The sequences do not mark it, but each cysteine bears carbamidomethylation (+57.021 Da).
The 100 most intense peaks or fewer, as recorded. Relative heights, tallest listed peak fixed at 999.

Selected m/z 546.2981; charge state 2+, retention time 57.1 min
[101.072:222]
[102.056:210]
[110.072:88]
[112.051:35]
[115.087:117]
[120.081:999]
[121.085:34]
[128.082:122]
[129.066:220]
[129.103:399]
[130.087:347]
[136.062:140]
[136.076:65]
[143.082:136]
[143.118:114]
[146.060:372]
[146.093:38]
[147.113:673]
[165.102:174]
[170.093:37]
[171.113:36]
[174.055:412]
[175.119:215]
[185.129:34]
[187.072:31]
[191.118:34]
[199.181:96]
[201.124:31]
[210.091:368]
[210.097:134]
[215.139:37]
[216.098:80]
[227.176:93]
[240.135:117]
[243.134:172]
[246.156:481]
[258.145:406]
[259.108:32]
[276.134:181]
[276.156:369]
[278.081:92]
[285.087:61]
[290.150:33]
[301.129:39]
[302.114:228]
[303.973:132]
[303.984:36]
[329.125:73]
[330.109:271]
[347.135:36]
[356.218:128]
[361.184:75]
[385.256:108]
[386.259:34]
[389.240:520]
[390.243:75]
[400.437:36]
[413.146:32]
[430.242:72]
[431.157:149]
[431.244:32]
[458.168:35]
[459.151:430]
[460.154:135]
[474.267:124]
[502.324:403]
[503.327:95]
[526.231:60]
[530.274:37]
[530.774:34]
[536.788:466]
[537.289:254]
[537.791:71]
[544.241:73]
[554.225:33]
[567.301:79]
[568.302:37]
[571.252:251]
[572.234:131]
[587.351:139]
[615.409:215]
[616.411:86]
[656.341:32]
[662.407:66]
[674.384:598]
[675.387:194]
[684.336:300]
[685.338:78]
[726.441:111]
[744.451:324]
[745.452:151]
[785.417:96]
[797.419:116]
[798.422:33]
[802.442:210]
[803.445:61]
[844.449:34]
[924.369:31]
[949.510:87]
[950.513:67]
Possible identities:
* AAFQSLLDAR 99%
Modified residues: none
Precursor error: +4.2 ppm
Bonds covered: 8 of 9
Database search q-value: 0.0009
Protein: COMM domain-containing protein 3 (Commd3, Q63829)
Peak annotations:
101.072 → Imm-Q
115.087 → a2
120.081 → Imm-F
121.085 → Imm-F iso1
143.082 → b2
175.119 → y1
246.156 → y2
290.150 → b3
361.184 → y3
474.267 → y4
587.351 → y5
674.384 → y6
675.387 → y6 iso1
785.417 → y7-NH3
802.442 → y7
803.445 → y7 iso1
949.510 → y8
950.513 → y8 iso1

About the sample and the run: Sample origin: Mus musculus. Experimental condition: material: brain hemisphere dissociated cells; genotype: wild type (R6/2 littermate); treatment: UV cross-linked (254 nm); extract: oligo(dT) pull-down of RNA-bound peptides; method: Q Exactive HF, C18 nanoLC, DDA. Digestion: trypsin. Method used for fragmentation: HCD.